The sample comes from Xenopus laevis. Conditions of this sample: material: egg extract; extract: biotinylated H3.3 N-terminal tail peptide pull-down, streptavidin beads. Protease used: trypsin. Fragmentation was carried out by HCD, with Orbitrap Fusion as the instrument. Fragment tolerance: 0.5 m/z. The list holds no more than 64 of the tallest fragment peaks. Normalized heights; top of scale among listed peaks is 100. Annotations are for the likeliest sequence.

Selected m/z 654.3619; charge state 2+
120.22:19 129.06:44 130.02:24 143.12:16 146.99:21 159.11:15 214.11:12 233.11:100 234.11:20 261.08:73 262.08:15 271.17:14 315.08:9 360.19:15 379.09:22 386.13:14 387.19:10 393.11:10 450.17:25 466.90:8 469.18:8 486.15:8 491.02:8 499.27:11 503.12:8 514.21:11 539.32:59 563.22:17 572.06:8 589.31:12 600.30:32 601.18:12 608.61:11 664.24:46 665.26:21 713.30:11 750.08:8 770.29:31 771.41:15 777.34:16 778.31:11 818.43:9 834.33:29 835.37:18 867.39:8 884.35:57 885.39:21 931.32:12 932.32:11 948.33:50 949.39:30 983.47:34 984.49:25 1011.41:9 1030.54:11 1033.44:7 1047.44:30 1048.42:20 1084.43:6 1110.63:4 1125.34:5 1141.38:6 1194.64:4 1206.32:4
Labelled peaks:
  379.09 y3
  450.17 y4
  563.22 y5
  664.24 y6
  777.34 y7
  834.33 y8
  948.33 y9
  1047.44 y10
  1194.64 y11
  261.08 b2
  360.19 b3
  514.21 b5-NH3
  233.11 a2
  503.12 a5
  665.26 y6 M+1
  835.37 y8 M+1
  949.39 y9 M+1
  1048.42 y10 M+1
Best candidate: LFVNGLTLAGM(ox)R
ID confidence: very strong, 99%
Modified residues: oxidation on M11; Monoisotopic mass: 1306.7067 Da; Error: +1.9 ppm; Intensity explained: 42%; Bonds covered: 9 of 11; Protein match: Profilin (pfn1.L, Q3KQ82); Location: 58-69; Taxon: Xenopus laevis; Precursor neutral mass: 1306.709 Da; Order not fixed by the main ion series: G10-R12